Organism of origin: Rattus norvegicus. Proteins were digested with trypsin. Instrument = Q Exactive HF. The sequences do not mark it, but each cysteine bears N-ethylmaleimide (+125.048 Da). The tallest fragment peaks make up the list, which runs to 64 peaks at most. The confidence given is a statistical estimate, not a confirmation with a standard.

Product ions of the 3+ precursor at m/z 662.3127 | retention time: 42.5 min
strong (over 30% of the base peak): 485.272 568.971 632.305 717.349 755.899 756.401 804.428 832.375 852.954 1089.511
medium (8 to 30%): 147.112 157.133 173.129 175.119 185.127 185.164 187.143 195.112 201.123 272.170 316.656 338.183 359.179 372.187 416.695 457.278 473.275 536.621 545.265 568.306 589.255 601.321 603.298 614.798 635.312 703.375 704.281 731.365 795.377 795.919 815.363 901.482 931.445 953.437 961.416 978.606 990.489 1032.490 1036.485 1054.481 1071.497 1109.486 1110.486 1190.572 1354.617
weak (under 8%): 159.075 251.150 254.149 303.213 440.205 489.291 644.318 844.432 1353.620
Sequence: KGADIM[+15.9949]YTGTVDCWRK
Match confidence: 0.99
Modified residues: oxidation on M6
Backbone bonds with an ion: 12 of 15
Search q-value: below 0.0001
Species: Rattus norvegicus
Observed mass: 1983.916 Da
Residues whose order the peaks leave open: K1-D4
Labelled peaks: 832.38 -> y5 | 1089.51 -> y8 | 717.35 -> y4 | 632.31 -> b6 | 485.27 -> b5 | 931.45 -> y6 | 1190.57 -> y9 | 568.31 -> b6-CH4SO | 1032.49 -> y7 | 795.38 -> b7 | 359.18 -> y4²⁺ | 316.66 -> b6²⁺ | 990.49 -> b10-CH4SO | 1036.49 -> b10-H2O | 457.28 -> a5 | 372.19 -> b4 | 1054.48 -> b10 | 545.27 -> y8²⁺ | 731.37 -> b7-CH4SO | 147.11 -> y1 | 1071.50 -> y8-H2O | 416.70 -> y5²⁺ | 953.44 -> b9 | 1354.62 -> y10+i | 1353.62 -> y10 | 489.29 -> y3 | 303.21 -> y2